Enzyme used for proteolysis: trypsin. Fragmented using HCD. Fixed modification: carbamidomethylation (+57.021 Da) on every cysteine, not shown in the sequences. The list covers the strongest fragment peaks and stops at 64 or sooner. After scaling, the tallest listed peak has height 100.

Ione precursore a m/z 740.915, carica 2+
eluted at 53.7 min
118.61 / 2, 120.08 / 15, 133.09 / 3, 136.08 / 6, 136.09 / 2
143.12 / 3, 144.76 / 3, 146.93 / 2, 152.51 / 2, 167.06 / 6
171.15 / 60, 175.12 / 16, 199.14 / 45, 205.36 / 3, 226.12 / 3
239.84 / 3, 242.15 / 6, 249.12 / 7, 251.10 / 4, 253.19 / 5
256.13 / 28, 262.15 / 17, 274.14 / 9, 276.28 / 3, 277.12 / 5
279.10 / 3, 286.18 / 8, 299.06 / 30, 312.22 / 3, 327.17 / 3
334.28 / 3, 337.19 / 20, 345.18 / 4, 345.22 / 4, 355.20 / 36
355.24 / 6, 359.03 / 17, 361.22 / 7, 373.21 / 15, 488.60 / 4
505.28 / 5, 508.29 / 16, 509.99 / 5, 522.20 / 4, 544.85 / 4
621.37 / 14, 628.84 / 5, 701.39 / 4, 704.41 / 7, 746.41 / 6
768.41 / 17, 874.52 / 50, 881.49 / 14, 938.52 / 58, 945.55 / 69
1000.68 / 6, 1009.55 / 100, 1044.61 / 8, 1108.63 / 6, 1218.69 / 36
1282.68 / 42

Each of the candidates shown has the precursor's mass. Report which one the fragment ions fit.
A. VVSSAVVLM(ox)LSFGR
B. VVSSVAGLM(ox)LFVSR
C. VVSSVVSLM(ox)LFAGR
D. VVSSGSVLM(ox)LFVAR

Answer: B
Ion matches (b and y): 7 for A, 15 for B, 8 for C and 7 for D.

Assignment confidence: confident
Matched peaks: 120.08 (F immonium); 171.15 (a2); 175.12 (y1); 199.14 (b2); 242.15 (internal-AGL); 256.13 (internal-VSS-H2O); 262.15 (y2); 274.14 (internal-VSS); 286.18 (b3); 345.18 (internal-SSVA); 355.20 (b4-H2O); 361.22 (y3); 373.21 (b4); 505.28 (y9(2+)); 508.29 (y4); 621.37 (y5); 704.41 (y6-CH4SO); 768.41 (y6); 874.52 (y8-CH4SO); 881.49 (y7); 938.52 (y8); 945.55 (y9-CH4SO); 1009.55 (y9); 1108.63 (y10); 1218.69 (y12-CH4SO); 1282.68 (y12)